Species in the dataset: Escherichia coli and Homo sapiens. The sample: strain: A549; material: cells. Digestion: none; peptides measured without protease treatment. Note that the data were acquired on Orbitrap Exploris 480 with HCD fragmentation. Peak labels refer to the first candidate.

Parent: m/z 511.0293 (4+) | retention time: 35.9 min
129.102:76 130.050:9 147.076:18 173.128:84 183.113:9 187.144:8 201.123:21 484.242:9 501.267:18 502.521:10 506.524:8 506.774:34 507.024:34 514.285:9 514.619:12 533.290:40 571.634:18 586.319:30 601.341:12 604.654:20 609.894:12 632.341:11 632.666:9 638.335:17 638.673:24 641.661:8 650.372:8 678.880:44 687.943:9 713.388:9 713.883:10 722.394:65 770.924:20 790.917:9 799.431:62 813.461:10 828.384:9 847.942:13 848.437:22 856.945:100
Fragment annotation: 147.08 [y1+ +Q]; 601.34 [y6+]; 586.32 [y10++]; 650.37 [y11++ +K]; 678.88 [y12++ +G]; 722.39 [y13++ +S]; 770.92 [y14++ +P]; 514.29 [y14+++]; 799.43 [y15++ +G]; 533.29 [y15+++]; 856.95 [y16++ +D]; 571.63 [y16+++]; 604.65 [y17+++ +V]; 638.34 [y18+++ +T]; 501.27 [b5+]; 632.34 [b18+++]; 130.05 [y1-NH3+]; 713.39 [y13-H2O++]; 713.88 [y13-NH3++]; 790.92 [y15-NH3++]; 847.94 [y16-H2O++]; 848.44 [y16-NH3++]; 484.24 [b5-NH3+]; 506.52 [p-H2O++++]; 506.77 [p-NH3++++]; 173.13 [internal TV-CO]; 183.11 [internal TV-H2O]; 201.12 [internal TV]; 507.02 [p-NH3++++ iso1]; 514.62 [y14+++ iso1]; 638.67 [y18+++ iso1]
Peptide call: KTVDGPSGKLWRDGRGALQ (near certain, 99%)
Mods: none
Formula: C88H145N29O27
Precursor error: +0.8 ppm
Matched intensity: 84%
Taxon: Homo sapiens
Neutral mass: 2040.088 Da